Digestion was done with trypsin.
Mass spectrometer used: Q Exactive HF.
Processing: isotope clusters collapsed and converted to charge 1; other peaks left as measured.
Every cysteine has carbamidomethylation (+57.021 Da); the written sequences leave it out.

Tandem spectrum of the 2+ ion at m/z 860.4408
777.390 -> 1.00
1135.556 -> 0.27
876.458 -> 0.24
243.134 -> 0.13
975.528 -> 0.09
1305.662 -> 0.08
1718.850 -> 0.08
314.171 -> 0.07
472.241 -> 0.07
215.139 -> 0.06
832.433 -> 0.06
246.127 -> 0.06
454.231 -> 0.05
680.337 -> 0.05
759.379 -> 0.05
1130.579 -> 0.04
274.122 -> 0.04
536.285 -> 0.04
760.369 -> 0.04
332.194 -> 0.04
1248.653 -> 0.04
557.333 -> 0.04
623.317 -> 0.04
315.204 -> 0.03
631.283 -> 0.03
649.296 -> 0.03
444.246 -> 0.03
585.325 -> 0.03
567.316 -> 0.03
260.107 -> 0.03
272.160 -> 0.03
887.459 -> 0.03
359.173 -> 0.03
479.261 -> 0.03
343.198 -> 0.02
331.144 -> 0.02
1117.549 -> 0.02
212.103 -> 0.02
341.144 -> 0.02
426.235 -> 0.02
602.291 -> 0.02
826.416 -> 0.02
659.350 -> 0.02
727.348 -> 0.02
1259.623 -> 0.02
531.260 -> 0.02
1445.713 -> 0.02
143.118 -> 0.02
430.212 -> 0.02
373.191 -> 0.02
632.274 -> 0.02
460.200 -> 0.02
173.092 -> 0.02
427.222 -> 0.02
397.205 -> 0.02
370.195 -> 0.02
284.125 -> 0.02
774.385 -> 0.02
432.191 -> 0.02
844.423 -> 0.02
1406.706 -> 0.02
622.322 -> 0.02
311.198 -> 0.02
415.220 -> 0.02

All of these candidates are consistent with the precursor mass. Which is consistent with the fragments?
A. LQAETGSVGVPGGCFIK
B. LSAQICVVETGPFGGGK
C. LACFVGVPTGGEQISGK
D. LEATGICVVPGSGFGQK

Candidate D. The b and y ions that match come to 0 for A, 2 for B, 2 for C and 19 for D.

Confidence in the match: very high, 99%
Marked peaks: 777.39 (y8); 1135.56 (y11); 876.46 (y9); 243.13 (b2); 975.53 (y10); 1305.66 (y13); 314.17 (b3); 472.24 (b5); 215.14 (a2); 246.13 (int. IC-CO); 454.23 (b5-H2O); 680.34 (y7); 759.38 (y8-H2O); 274.12 (int. IC); 536.29 (y5); 760.37 (y8-NH3); 332.19 (y3); 1248.65 (y12); 557.33 (a6); 623.32 (y6); 444.25 (a5); 585.33 (b6); 567.32 (b6-H2O); 260.11 (int. CV); 272.16 (int. TGI); 359.17 (int. CVV); 479.26 (y4); 343.20 (int. ATGI); 331.14 (int. GIC); 1117.55 (y11-H2O); 826.42 (b8-H2O); 727.35 (b7-H2O); 1445.71 (b15); 430.21 (int. GICV); 373.19 (int. ICV); 173.09 (int. AT); 397.21 (b4-H2O); 432.19 (int. TGIC); 844.42 (b8); 1406.71 (y14); 415.22 (b4)